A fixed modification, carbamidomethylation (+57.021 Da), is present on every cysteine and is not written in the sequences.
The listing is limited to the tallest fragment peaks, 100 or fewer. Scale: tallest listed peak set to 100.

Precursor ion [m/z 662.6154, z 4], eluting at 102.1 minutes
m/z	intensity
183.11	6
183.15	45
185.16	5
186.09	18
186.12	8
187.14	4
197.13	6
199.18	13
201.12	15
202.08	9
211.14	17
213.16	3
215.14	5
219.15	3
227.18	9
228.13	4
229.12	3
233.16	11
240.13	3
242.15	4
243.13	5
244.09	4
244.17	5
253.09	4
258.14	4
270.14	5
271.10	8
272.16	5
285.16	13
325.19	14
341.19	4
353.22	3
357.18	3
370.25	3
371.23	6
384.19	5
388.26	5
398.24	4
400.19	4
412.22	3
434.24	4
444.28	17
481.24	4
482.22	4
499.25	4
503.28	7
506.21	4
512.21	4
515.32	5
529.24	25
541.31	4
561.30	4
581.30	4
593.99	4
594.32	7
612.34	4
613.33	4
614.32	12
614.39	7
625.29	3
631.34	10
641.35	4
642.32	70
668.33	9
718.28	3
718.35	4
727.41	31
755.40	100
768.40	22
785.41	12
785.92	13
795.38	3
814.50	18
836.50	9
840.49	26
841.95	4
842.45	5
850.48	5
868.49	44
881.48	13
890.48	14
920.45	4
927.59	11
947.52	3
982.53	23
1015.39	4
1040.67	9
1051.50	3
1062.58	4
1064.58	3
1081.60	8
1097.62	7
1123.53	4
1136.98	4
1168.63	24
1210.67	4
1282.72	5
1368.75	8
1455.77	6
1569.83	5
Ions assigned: y3 +QLK 388.26 | y4 +D 503.28 | y5 +Q 631.34 | y6 +H 768.40 | y7 +L 881.48 | y8 +T 982.53 | y9 +V 1081.60 | y9^2 541.31 | y10 +S 1168.63 | y12 +SL 1368.75 | y13 +S 1455.77 | y14 +N 1569.83 | y14^2 785.41 | y15^2 +I 841.95 | y16^2 +P 890.48 | y16^3 593.99 | b3 +RNE 400.19 | b4 +E 529.24 | b5 +L 642.32 | b6 +I 755.40 | b7 +L 868.49 | y3-H2O 370.25 | y3-NH3 371.23 | y5-H2O 613.33 | y9-NH3 1064.58 | b4-NH3 512.21 | b5-NH3 625.29 | b7-H2O 850.48 | b8-H2O 947.52 | a5 614.32 | a6 727.41 | a7 840.49 | int SL-H2O 183.11 | int LP-CO 183.15 | int TL-CO 187.14 | int TL-H2O 197.13 | int LI-CO 199.18 | int SL 201.12 | int NS 202.08 | int LP 211.14 | int TL 215.14 | int LI 227.18 | int IN 228.13 | int QL 242.15 | int EL 243.13 | int NE 244.09 | int PIN 325.19 | int DQL 357.18 | int PINS 412.22 | int PINSS 499.25 | int PINSSL 612.34 | y16^3 isotope 594.32 | y14^2 isotope 785.92 | y15^2 isotope 842.45
Match: RNEELILPINSSLSVTLHQDQLK
Confidence: 0.99
Chemical formula: C115H195N33O38
Precursor error: -0.6 ppm
Matched intensity: 72%
Backbone bonds with an ion: 17 of 22
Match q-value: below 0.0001
Protein: Diphosphomevalonate decarboxylase (mvda, A0A8P4KAE7)
Taxon: Dicentrarchus labrax
Observed mass: 2646.432 Da

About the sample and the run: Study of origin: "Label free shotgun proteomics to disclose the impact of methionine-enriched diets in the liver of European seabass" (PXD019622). The sample comes from Dicentrarchus labrax. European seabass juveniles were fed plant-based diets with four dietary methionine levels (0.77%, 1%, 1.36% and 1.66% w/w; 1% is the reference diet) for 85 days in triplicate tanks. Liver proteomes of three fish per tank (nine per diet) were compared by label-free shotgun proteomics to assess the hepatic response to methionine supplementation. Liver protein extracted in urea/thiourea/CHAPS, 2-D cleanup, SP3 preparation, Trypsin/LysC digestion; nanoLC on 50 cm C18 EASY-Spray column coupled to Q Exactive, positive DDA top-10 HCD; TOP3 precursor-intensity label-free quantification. Sample conditions: material: liver; time: 85 days of feeding. Cleaved with trypsin. Spectra were acquired on Q Exactive.